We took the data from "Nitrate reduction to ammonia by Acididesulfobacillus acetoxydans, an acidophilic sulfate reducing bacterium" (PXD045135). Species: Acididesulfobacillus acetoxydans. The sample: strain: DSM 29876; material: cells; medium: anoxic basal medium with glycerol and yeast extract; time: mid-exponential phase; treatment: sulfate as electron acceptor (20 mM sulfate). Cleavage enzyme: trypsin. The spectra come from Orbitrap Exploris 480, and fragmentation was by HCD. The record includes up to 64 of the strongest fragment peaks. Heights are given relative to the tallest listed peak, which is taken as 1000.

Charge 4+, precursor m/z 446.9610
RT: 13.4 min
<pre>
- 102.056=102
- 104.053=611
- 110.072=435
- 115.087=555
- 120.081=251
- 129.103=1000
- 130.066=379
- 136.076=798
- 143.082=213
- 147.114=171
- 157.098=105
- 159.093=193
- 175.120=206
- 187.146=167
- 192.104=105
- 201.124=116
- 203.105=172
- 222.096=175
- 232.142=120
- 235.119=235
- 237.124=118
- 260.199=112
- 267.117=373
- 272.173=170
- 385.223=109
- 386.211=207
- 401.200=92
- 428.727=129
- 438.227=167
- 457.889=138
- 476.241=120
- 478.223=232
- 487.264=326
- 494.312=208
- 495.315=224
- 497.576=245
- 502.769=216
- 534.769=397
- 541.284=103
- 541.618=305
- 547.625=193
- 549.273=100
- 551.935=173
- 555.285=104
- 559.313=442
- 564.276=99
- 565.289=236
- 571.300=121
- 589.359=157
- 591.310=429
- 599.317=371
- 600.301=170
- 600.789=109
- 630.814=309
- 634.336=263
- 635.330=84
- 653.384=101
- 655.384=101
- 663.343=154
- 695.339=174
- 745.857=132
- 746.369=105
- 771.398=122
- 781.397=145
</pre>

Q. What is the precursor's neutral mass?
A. Using (m/z − 1.00728) × 4, the mass is 1783.815 Da.

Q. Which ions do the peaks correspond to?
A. immonium E 102.056, immonium M 104.053, immonium H 110.072, immonium F 120.081, immonium Y 136.076, y1 175.120, a2 267.117, y2 272.173, y3 386.211, y4 487.264, y12^3 497.576, y13^3 551.935, y10^2 630.814, y5 634.336, y11^2 695.339, y12^2 745.857, y6 771.398

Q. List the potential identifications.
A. MYTEKVM[+15.9949]DHFTNPR
Probability: 0.99

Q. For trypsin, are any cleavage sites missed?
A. Yes: after K5 (1 in all).

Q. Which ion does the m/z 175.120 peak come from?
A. That's y1 at m/z 175.120, in other words the last residue (R), charge 1+.

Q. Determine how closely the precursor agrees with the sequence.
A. theoretical_mz=446.9578; error=+7.1 ppm.